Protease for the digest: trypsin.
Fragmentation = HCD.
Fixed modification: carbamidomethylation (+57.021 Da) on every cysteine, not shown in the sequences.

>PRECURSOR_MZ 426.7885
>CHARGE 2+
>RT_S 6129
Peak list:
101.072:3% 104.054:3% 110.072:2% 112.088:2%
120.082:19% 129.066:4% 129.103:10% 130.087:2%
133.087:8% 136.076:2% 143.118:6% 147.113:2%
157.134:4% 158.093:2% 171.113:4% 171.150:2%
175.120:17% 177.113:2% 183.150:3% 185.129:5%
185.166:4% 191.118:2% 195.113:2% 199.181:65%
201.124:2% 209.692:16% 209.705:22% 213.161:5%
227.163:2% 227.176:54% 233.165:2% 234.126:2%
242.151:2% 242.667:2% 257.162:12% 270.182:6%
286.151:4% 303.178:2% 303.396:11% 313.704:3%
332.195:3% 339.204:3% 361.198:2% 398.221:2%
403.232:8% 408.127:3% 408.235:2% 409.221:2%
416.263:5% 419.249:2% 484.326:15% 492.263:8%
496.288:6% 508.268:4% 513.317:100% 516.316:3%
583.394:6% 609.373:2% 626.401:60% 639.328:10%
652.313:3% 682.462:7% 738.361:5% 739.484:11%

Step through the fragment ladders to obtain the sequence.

Neutral precursor mass: 851.562 Da, from m/z 426.7885 at charge 2+.

y series, read from the C-terminus, starting from water plus a proton (19.018):
y1 175.120: +156.102 = R
y2 303.178: +128.058 = Q
y3 416.263: +113.085 = L/I
y4 513.317: +97.054 = P
y5 626.401: +113.084 = L/I
y6 739.484: +113.083 = L/I
Gap from the last y ion to MH+: 113.09 = L/I

The match is the peptide LLLPLQR. Its calculated mass is 851.559 Da. The masses do not tell L from I, so that choice is not read from the ladders.

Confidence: high, 99%
Explained peaks:
- 175.120: y1+
- 303.178: y2+
- 416.263: y3+
- 513.317: y4+
- 257.162: y4++
- 626.401: y5+
- 313.704: y5++
- 739.484: y6+
- 227.176: b2+
- 158.093: y1-NH3+
- 286.151: y2-NH3+
- 496.288: y4-NH3+
- 609.373: y5-NH3+
- 199.181: a2+
- 242.151: int LQ
- 339.204: int PLQ
- 101.072: imm. Q
- 112.088: imm. R-NH3